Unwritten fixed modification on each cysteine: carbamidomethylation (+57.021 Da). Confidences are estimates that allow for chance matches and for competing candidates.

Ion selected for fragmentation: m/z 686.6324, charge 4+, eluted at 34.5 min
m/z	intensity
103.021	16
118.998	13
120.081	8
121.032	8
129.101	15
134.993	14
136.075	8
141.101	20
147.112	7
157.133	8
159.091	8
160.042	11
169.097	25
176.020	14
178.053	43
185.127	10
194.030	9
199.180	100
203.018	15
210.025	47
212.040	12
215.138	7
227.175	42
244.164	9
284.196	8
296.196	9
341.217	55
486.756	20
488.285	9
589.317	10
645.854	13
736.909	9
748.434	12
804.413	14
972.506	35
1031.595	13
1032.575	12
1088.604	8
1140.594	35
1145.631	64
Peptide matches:
1. NKHAAQELATLLLSLPAPASVQQQSK | 0.60
Measured neutral mass: 2742.500 Da
Identified fragments:
m/z 147.112: y1 +K
m/z 804.413: y7
m/z 972.506: y9 +PA
m/z 486.756: y9(2+)
m/z 1140.594: y11 +PA
m/z 589.317: b11(2+)
m/z 645.854: b12(2+) +L
m/z 129.101: y1-H2O
m/z 736.909: b14-H2O(2+)

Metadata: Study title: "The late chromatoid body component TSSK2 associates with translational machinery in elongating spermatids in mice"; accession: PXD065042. The sample was taken from Mus musculus. Sample details: strain: C57BL/6; material: testis lysate; treatment: anti-TSSK2 immunoprecipitation; extract: co-immunoprecipitation on Protein G beads. Proteins were cut into peptides with trypsin. Instrument and fragmentation method: Q Exactive HF, HCD.